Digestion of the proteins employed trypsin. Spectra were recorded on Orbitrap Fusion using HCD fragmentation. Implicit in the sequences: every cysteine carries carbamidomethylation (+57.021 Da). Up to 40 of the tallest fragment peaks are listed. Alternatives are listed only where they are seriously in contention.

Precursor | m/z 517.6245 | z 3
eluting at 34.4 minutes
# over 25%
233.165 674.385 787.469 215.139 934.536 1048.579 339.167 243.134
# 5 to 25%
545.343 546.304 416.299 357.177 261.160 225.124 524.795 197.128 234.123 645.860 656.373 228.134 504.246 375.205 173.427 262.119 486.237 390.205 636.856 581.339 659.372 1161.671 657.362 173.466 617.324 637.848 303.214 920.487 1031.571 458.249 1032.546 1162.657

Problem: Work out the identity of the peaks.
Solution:
- 303.214: y2
- 416.299: y3
- 545.343: y4
- 674.385: y5
- 787.469: y6
- 934.536: y7
- 1048.579: y8
- 524.795: y8^2
- 1161.671: y9
- 581.339: y9^2
- 645.860: y10^2
- 261.160: b2
- 390.205: b3
- 617.324: b5
- 656.373: y5-18
- 657.362: y5-17
- 636.856: y10-18^2
- 233.165: a2
- 215.139: int IE-28
- 225.124: int IE-18
- 228.134: int LN
- 234.123: int NF-28
- 243.134: int IE
- 262.119: int NF
- 339.167: int ELN-18
- 357.177: int ELN
- 375.205: int LNF
- 504.246: int ELNF

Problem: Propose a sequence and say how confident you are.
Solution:
1. FIELNFIEELRK - high

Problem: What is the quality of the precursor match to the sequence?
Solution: We calculate m/z 517.6241, so the error is +0.8 ppm.

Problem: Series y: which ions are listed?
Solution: y2, y3, y4, y5, y6, y7, y8, y9 and y10.

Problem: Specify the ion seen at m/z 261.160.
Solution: The ion b2 gives the peak at m/z 261.160; it corresponds to the first 2 residues (FI), charge 1+.

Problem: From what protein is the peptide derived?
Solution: Phosphate acyltransferase (plsX, Q8RGX8), residues 316 to 327.